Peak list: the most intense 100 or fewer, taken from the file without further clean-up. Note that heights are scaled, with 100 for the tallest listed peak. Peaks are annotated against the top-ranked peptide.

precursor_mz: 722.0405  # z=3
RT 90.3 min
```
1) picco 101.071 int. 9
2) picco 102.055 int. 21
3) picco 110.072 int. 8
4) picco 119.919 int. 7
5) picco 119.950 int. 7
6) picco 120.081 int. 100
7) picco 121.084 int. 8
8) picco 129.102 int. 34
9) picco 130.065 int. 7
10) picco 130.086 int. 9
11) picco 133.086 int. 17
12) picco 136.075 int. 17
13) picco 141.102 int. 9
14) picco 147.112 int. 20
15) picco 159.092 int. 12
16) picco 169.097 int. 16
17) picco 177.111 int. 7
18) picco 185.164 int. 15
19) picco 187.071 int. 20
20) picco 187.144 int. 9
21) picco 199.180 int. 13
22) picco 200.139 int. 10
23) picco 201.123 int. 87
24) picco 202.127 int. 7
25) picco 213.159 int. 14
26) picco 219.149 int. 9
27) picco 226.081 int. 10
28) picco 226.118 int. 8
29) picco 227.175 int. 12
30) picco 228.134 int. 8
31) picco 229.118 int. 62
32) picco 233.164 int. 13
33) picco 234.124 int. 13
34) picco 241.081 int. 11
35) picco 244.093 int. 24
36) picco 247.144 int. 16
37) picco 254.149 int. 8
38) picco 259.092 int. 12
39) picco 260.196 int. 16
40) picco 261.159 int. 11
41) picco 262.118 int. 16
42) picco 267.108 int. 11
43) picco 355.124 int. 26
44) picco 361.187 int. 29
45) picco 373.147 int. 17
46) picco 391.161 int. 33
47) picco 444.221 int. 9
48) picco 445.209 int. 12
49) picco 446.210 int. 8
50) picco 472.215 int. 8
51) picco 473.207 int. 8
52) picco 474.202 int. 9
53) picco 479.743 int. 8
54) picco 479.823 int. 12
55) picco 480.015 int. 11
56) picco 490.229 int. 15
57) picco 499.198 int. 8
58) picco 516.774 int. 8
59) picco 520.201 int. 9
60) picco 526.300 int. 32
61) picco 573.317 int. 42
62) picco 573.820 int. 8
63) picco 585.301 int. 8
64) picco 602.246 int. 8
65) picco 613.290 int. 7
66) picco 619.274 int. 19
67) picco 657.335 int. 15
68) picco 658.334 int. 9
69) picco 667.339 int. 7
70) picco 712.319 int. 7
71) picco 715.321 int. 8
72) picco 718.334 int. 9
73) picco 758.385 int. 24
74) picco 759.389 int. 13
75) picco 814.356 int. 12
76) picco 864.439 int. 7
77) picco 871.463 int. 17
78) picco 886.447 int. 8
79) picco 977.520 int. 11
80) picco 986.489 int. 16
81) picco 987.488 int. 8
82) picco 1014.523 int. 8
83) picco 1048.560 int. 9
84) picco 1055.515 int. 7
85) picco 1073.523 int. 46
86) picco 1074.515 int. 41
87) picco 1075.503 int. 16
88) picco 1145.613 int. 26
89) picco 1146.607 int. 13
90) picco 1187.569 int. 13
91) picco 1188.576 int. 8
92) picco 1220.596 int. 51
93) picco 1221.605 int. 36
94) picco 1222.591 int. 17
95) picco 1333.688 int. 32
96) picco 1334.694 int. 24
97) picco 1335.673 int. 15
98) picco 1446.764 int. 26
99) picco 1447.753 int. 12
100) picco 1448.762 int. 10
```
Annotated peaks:
147.112: y_1
260.196: y_2
526.300: y_4
657.335: y_5
758.385: y_6
871.463: y_7
986.489: y_8
1073.523: y_9
1220.596: y_10
1333.688: y_11
667.339: y_11++
1446.764: y_12
229.118: b_2
619.274: b_5
718.334: b_6
129.102: y_1-H2O
130.086: y_1-NH3
1055.515: y_9-H2O
602.246: b_5-NH3
201.123: a_2
185.164: internal VI-CO
199.180: internal IL-CO
213.159: internal VI
219.149: internal FV-CO
226.081: internal EN-H2O
227.175: internal IL
233.164: internal LF-CO
234.124: internal NF-CO
241.081: internal EE-H2O
244.093: internal EN
247.144: internal FV
259.092: internal EE
261.159: internal LF
262.118: internal NF
267.108: internal HE
361.187: internal NFV
373.147: internal ENF-H2O
391.161: internal ENF
490.229: internal ENFV
499.198: internal TMHE
520.201: internal EENF
102.055: Imm-E
110.072: Imm-H
120.081: Imm-F
121.084: Imm-F isotope
202.127: a_2 isotope
658.334: y_5 isotope
759.389: y_6 isotope
987.488: y_8 isotope
1221.605: y_10 isotope
1334.694: y_11 isotope
Candidates, best first:
#1 VEENFVILFSDLTMHELK - confident
Modifications: none; Molecular formula: C99H154N22O30S; Monoisotopic mass: 2163.0922 Da; Intensity explained: 65%; Bond coverage: 13 of 17; From protein: Transcription elongation factor SPT5 (SUPT5H, O00267); Precursor neutral mass: 2163.100 Da; Stretches of unproven order: V1-E2, E3-F5, H15-E16

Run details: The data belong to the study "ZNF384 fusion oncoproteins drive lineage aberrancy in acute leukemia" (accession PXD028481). Derived from Homo sapiens. Sample conditions: extract: RIME chromatin immunoprecipitation. The protease used was trypsin. Tandem mass spectra were obtained on Q Exactive by means of HCD fragmentation.